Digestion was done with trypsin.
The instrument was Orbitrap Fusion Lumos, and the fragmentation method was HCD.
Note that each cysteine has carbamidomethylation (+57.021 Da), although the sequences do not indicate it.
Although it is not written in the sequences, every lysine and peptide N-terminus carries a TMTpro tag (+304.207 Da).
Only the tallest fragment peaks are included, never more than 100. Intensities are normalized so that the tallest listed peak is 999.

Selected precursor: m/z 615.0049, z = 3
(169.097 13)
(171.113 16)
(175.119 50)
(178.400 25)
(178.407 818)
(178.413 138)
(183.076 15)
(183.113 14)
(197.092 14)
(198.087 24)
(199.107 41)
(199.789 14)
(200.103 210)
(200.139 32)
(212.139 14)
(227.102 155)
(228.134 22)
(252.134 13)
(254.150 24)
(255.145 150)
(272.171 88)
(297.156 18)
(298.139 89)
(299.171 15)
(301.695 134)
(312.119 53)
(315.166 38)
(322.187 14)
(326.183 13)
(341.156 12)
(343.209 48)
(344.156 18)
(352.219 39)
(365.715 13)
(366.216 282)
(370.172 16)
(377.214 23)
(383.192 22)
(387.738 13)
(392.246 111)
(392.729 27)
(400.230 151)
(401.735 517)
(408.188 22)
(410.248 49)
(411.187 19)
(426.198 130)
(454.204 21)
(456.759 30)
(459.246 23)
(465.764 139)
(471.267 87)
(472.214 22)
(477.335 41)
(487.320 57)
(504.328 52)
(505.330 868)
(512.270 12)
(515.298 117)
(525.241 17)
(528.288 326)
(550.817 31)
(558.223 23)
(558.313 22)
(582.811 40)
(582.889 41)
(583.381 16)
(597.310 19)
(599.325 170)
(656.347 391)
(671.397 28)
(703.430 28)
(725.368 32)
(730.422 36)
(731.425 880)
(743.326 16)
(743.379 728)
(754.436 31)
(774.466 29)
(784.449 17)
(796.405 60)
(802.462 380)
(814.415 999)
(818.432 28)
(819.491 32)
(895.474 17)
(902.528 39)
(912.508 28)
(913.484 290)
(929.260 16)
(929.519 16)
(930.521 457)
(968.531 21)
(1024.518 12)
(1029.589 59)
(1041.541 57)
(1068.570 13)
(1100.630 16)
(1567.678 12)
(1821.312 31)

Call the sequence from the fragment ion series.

The precursor sits at m/z 615.0049 with charge 3+, so the neutral mass is 1841.993 Da.

Start at 19.018 (water plus a proton) and follow the y series from the C-terminus:
y1 175.119: +156.101 = R
y2 272.171: +97.052 = P
y3 343.209: +71.038 = A
y4 400.230: +57.021 = G
y5 471.267: +71.037 = A
y6 528.288: +57.021 = G
y7 599.325: +71.037 = A
y8 656.347: +57.022 = G
y9 743.379: +87.032 = S
y10 814.415: +71.036 = A
y11 913.484: +99.069 = V
y12 1041.541: +128.057 = Q
From the last y ion to the whole peptide (MH+): 801.46 = residues left unassigned

From the N-terminus, the b series, with one proton (1.007) as its origin:
b1 392.246: +391.239 = S with the terminal +304.21
b2 505.330: +113.084 = L/I
b4 731.425: +226.095 = a gap consistent with E + P
b5 802.462: +71.037 = A
b6 930.521: +128.059 = Q
b7 1029.589: +99.068 = V
b8 1100.630: +71.041 = A

So far the sequence reads SL{226.095}AQVASGAGAGAPR, with masses in place of the unread parts. I and L are not distinguished.

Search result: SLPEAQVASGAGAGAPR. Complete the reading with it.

The gap of 226.095 is PE, calculated 226.095.
Its calculated mass is 1841.992 Da, and the precursor gives 1841.993.

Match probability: 99%
Interpreted peaks:
169.10 → internal AP
171.11 → internal VA
175.12 → y1
199.11 → internal PE-28
200.10 → internal AQ
200.14 → internal QV-28
227.10 → internal PE
228.13 → internal QV
255.15 → y2-17
272.17 → y2
297.16 → internal AGAP
298.14 → internal PEA
299.17 → internal AQV
315.17 → internal VASG
326.18 → y3-17
343.21 → y3
392.25 → b1
400.23 → y4
426.20 → internal PEAQ
471.27 → y5
477.34 → a2
487.32 → b2-18
505.33 → b2
512.27 → y12-18^2+
528.29 → y6
599.33 → y7
656.35 → y8
703.43 → a4
725.37 → y9-18
731.43 → b4
743.38 → y9
774.47 → a5
784.45 → b5-18
796.41 → y10-18
802.46 → b5
814.42 → y10
895.47 → y11-18
902.53 → a6
912.51 → b6-18
913.48 → y11
930.52 → b6
1024.52 → y12-17
1029.59 → b7
1041.54 → y12
1100.63 → b8